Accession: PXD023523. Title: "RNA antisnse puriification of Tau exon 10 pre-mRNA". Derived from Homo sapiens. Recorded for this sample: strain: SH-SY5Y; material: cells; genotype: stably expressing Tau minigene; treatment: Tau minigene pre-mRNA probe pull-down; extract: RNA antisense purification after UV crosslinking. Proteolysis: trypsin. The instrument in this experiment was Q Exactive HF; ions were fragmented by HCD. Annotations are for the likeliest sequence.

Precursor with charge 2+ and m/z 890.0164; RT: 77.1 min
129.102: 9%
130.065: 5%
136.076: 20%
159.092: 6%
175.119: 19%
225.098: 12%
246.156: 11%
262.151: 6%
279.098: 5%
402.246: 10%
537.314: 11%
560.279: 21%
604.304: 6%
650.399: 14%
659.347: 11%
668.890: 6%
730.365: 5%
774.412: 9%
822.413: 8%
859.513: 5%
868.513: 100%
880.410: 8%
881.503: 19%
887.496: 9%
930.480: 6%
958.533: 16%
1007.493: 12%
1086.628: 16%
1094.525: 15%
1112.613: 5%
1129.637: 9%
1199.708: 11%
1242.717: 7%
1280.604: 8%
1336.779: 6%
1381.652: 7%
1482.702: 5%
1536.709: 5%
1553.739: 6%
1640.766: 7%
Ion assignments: [(175.119, "y1"), (402.246, "y3"), (604.304, "y5"), (774.412, "y7"), (887.496, "y8"), (958.533, "y9"), (1129.637, "y10"), (1242.717, "y11"), (537.314, "b5"), (650.399, "b6"), (1112.613, "y10-NH3"), (881.503, "parent-NH3 2+")]
Candidate: GKTLHIK[+43.0058]ALAVSDLNR [80%]; or GK[+43.0058]TLHIKALAVSDLNR [5%]; or another sequence or form [15%]
The site of the modification is ambiguous.